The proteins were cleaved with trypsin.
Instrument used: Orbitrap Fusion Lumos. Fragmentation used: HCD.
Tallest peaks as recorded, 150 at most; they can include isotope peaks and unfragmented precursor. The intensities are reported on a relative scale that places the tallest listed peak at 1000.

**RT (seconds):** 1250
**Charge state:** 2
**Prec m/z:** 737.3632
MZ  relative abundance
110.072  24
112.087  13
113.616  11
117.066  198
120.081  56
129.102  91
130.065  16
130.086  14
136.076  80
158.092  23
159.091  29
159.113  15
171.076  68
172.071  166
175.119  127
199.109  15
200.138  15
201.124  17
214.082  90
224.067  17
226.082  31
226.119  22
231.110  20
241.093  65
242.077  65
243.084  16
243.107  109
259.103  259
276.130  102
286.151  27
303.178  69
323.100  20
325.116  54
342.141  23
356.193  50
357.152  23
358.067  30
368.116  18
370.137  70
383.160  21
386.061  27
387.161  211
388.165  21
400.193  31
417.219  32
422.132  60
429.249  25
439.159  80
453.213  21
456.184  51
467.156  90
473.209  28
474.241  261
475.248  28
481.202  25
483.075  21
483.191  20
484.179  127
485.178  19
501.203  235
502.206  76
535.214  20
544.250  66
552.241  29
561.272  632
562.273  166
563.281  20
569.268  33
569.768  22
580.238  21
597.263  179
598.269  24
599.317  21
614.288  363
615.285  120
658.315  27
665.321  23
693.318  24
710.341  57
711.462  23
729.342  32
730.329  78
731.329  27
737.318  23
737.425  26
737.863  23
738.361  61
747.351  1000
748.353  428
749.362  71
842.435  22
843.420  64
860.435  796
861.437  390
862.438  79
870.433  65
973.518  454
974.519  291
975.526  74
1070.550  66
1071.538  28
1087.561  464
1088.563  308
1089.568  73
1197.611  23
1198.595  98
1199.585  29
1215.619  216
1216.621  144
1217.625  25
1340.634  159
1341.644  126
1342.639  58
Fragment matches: 175.119 (y1), 303.178 (y2), 417.219 (y3), 474.241 (y4), 561.272 (y5), 747.351 (y6), 860.435 (y7), 973.518 (y8), 1087.561 (y9), 1215.619 (y10), 259.103 (b2), 387.161 (b3), 501.203 (b4), 614.288 (b5), 158.092 (y1-NH3), 286.151 (y2-NH3), 400.193 (y3-NH3), 544.250 (y5-NH3), 729.342 (y6-H2O), 730.329 (y6-NH3), 1197.611 (y10-H2O), 1198.595 (y10-NH3), 241.093 (b2-H2O), 242.077 (b2-NH3), 370.137 (b3-NH3), 483.191 (b4-H2O), 484.179 (b4-NH3), 597.263 (b5-NH3), 710.341 (b6-NH3), 117.066 (a1), 231.110 (a2), 473.209 (a4), 172.071 (internal GN), 243.107 (internal NQ), 356.193 (internal QNL), 357.152 (internal NQN), 112.087 (imm. R-NH3), 159.091 (imm. W), 388.165 (b3 13C), 475.248 (y4 13C), 485.178 (b4-NH3 13C), 502.206 (b4 13C), 562.273 (y5 13C), 563.281 (y5 13C2), 598.269 (b5-NH3 13C), 615.285 (b5 13C), 731.329 (y6-NH3 13C), 748.353 (y6 13C), 749.362 (y6 13C2), 861.437 (y7 13C), 862.438 (y7 13C2), 974.519 (y8 13C), 975.526 (y8 13C2), 1088.563 (y9 13C), 1089.568 (y9 13C2), 1216.621 (y10 13C), 1217.625 (y10 13C2)
Match: [Carbamidomethyl]-SNQNLLWSGNQR
Estimated confidence: possible
Neutral mass: 1472.712 Da